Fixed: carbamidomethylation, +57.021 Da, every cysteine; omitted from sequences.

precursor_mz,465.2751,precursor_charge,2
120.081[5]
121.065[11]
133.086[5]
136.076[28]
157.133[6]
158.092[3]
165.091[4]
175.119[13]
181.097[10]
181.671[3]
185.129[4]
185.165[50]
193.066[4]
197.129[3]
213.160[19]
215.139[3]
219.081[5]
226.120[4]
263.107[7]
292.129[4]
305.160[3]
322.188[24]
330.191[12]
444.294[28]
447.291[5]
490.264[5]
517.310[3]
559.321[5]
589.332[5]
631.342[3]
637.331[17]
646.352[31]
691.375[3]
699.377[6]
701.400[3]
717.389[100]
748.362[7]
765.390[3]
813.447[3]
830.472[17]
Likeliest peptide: VLASDGLVR
P(correct): 0.99
Mods: none; Precursor error: +1.6 ppm; Share of listed intensity explained: 60%; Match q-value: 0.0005; Protein match: Acetylornithine aminotransferase (argD, P9WPZ7); Residues: 299-307; Organism: Mycobacterium tuberculosis; Neutral mass: 928.536 Da; Residues the ladder does not order: G6-V8
Peak annotations:
y_1 175.119
y_4 444.294
y_5 559.321
y_6 646.352
y_7 717.389
y_8 830.472
b_2 213.160
y_1-NH3 158.092
y_7-H2O 699.377
y_8-NH3 813.447
a_2 185.165
internal LA-CO 157.133
internal LA 185.129

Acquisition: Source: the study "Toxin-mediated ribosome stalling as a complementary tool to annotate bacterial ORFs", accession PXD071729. Sample source (organism): Mycobacterium tuberculosis H37Rv. The peptides come from proteins digested with trypsin. Source instrument: Orbitrap Eclipse.